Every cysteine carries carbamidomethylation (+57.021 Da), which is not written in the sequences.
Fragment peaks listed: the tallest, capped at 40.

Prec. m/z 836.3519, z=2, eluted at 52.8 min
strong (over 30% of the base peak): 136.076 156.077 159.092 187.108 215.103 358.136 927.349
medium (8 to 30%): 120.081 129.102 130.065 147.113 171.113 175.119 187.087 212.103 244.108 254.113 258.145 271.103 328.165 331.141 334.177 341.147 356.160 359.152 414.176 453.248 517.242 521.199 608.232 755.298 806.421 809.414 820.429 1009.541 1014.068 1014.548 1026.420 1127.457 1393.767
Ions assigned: 136.076 -> Y immonium | 187.108 -> a2+ | 927.349 -> y8+ | 159.092 -> W immonium | 156.077 -> y1+ | 358.136 -> y3+ | 215.103 -> b2+ | 120.081 -> F immonium | 1127.457 -> y10+ | 1026.420 -> y9+ | 755.298 -> y6+ | 271.103 -> y2+ | 341.147 -> b4-H2O+ | 521.199 -> y4+ | 608.232 -> y5+ | 258.145 -> int TVG | 331.141 -> int SGW | 359.152 -> b4+ | 244.108 -> int GW
Interpretation: DVSGWTVGDFSYSDH, 99%
Formula: C74H98N18O27
Precursor error: +2.6 ppm
Bonds covered: 11 of 14
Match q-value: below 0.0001
Residues whose order the peaks leave open: D1-V2, S3-G4, G8-D9

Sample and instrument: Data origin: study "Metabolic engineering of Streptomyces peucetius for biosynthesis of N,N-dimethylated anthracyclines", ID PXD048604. The sample is from Streptomyces peucetius subsp. caesius. Cleaved with trypsin. The spectra come from Q Exactive HF, and fragmentation was by HCD.